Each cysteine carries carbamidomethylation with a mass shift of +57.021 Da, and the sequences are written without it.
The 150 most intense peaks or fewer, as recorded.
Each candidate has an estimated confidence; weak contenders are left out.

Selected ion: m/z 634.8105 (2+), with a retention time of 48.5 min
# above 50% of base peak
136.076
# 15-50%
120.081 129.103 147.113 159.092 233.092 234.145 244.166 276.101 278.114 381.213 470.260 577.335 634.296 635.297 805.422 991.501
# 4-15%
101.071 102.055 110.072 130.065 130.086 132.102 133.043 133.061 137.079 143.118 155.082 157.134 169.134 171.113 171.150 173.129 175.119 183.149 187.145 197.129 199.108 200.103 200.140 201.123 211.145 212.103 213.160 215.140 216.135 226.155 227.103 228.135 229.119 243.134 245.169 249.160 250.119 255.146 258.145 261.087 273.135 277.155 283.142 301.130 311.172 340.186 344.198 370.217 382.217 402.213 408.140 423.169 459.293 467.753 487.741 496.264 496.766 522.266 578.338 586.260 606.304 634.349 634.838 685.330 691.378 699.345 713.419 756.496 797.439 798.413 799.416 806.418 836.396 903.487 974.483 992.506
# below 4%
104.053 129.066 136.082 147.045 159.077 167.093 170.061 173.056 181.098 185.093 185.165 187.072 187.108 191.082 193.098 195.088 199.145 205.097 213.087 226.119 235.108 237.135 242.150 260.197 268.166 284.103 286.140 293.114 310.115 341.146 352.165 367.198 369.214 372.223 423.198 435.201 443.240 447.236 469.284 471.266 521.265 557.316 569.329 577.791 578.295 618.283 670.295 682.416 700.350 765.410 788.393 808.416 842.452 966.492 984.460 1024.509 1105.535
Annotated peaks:
mz,ion
120.081,immonium F
129.103,y1-H2O
130.086,y1-NH3
136.076,immonium Y
137.079,immonium Y+i
147.113,y1
159.092,immonium W
216.135,y2-H2O
234.145,y2
250.119,a2
261.087,b2-NH3
278.114,b2
311.172,internal NPV
344.198,internal PVF
381.213,y3
382.217,y3+i
487.741,y8-NH3²⁺
577.335,y5
578.338,y5+i
691.378,y6
788.393,y7-NH3
805.422,y7
806.418,y7+i
974.483,y8-NH3
991.501,y8
992.506,y8+i
1105.535,y9
Peptide matches:
1. YNWNNPVFSK, probability 0.99
Molecular formula: C60H81N15O16
Calculated monoisotopic mass: 1267.5986 Da
Precursor mass error: +6.2 ppm
Bonds covered: 8 of 9
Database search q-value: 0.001

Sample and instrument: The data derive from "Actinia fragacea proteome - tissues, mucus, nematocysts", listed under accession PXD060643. The sample was taken from Actinia fragacea. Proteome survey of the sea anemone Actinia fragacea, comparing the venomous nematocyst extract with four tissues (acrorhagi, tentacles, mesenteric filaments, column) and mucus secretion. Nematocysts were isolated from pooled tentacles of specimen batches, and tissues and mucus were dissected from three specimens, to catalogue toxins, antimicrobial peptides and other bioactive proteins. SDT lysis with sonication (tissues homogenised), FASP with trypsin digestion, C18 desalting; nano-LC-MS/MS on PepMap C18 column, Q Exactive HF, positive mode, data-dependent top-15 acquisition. Sample details: extract: SDT buffer protein extract, trypsin digest. Digestion enzyme: trypsin. Recorded with HCD fragmentation (instrument: Q Exactive HF).